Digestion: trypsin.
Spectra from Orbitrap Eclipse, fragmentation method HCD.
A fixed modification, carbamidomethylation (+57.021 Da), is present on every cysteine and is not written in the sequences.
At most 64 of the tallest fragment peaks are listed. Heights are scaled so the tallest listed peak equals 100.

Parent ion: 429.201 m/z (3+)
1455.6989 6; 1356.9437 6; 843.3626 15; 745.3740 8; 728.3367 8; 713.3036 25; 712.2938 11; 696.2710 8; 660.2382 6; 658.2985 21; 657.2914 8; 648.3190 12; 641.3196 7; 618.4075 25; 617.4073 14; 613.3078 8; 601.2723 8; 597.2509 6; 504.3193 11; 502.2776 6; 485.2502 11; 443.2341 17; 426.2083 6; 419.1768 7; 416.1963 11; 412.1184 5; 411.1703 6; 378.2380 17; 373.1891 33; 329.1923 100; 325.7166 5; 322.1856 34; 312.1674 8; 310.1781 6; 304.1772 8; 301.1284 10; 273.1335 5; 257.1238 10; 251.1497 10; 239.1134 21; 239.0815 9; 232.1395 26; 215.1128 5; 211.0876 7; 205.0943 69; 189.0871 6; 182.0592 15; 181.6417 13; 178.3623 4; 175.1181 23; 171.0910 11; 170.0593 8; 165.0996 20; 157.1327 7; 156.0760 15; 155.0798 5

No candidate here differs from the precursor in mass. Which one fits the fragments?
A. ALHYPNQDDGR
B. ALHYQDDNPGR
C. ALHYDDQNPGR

Candidate B.

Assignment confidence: confident
Ions assigned: 175.1181 y1, 232.1395 y2, 329.1923 y3, 165.0996 y3 2+, 443.2341 y4, 322.1856 b3, 485.2502 b4, 613.3078 b5, 728.3367 b6, 843.3626 b7, 215.1128 y2-NH3, 312.1674 y3-NH3, 426.2083 y4-NH3, 304.1772 b3-H2O, 157.1327 a2